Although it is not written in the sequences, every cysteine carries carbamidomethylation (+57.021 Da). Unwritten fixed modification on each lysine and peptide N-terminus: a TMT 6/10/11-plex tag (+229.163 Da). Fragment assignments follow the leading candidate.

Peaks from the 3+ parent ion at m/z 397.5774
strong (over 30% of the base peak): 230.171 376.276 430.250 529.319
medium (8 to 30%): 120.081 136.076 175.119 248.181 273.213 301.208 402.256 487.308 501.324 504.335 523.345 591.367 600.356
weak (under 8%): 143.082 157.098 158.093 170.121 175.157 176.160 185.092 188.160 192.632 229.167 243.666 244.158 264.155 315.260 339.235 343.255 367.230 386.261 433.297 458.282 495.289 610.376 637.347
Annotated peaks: 230.171 (tag ion), 244.158 (y2-NH3++), 273.213 (a1), 301.208 (b1), 376.276 (y1), 402.256 (a2), 430.250 (b2), 487.308 (y2-NH3), 501.324 (a3), 504.335 (y2), 529.319 (b3), 591.367 (y3), 600.356 (b4)
Likeliest peptide: AEVASQK (confidence 98%)
Intensity explained: 72% | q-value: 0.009 | Protein match: Band 4.1-like protein 2 (Epb41l2, O70318) | Organism: Mus musculus | Precursor neutral mass: 1189.710 Da | Residues whose order the peaks leave open: none

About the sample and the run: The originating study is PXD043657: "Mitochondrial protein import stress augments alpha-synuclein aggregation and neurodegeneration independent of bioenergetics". Sampled organism(s): Mus musculus. Triton X-100 insoluble spinal cord fraction, EasyPep trypsin/Lys-C digestion, TMT labelling, pooled, high-pH reversed-phase fractionation into 8 fractions, 135 min nanoLC gradient, Orbitrap Fusion Lumos, MS2 at 50k resolution. Sample details: material: spinal cord, Triton X-100 insoluble fraction; extract: 0.5% Triton X-100 insoluble fraction. The digestion used trypsin. Spectra were acquired on Orbitrap Fusion Lumos.